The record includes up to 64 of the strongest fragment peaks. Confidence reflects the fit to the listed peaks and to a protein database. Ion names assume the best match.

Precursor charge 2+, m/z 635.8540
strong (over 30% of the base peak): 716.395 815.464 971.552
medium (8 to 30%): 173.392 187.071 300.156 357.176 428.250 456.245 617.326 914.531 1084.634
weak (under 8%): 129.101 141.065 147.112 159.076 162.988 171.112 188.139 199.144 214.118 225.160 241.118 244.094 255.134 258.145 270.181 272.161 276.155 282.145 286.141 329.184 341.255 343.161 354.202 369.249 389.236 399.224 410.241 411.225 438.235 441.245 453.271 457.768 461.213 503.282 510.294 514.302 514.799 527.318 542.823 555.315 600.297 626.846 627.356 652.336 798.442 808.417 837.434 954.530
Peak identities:
716.395,y6+
815.464,y7+
914.531,y8+
457.768,y8++
286.141,b3+
357.176,b4+
456.245,b5+
555.315,b6+
798.442,y7-NH3+
438.235,b5-H2O+
258.145,a3+
329.184,a4+
428.250,a5+
527.318,a6+
626.846,prec-H2O++
159.076,internal AD-CO
171.112,internal GI
187.071,internal AD
199.144,internal VV
270.181,internal AVV
300.156,internal LAD
399.224,internal VLAD
Leading candidate: DGIAVVLADLER
Confidence: 0.55
Not ruled out: DGIAVLVADLER [0.15]
Precursor neutral mass: 1269.693 Da

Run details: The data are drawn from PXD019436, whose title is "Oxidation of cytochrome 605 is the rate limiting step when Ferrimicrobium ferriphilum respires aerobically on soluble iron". Sampled organism(s): Ferrimicrobium acidiphilum DSM 19497. Experimental condition: run type: fraction series; strain: DSM 19497; material: cells; fraction: basic reverse phase fraction 06. Digestion enzyme: trypsin. Spectra were recorded on Orbitrap Fusion using HCD fragmentation.